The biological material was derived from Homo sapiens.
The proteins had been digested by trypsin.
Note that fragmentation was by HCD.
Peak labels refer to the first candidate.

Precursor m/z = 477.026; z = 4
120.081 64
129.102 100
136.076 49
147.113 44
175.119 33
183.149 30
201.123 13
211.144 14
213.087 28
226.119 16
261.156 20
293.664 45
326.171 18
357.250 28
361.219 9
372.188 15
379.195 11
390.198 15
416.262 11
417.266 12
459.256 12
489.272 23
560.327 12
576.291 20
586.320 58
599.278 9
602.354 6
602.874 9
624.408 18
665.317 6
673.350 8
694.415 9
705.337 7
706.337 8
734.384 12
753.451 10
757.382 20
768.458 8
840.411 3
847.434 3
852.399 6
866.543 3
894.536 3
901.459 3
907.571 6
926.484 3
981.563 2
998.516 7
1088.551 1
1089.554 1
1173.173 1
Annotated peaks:
y1	147.11
y2	261.16
y3	390.20
y4	489.27
y5	586.32
y5^2	293.66
y6	673.35
y8	901.46
y9	998.52
b3	226.12
b9	907.57
b11^2	560.33
y1-H2O	129.10
y3-H2O	372.19
internal LPD	326.17
Proposed peptide: AGPIKAQKLPDLSPVENK
Certainty: very strong, 99%
Explained intensity: 45% | Backbone bonds with an ion: 10 of 17 | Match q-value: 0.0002 | Source protein: Protein PRRC2C (PRRC2C, Q9Y520) | Taxon: Homo sapiens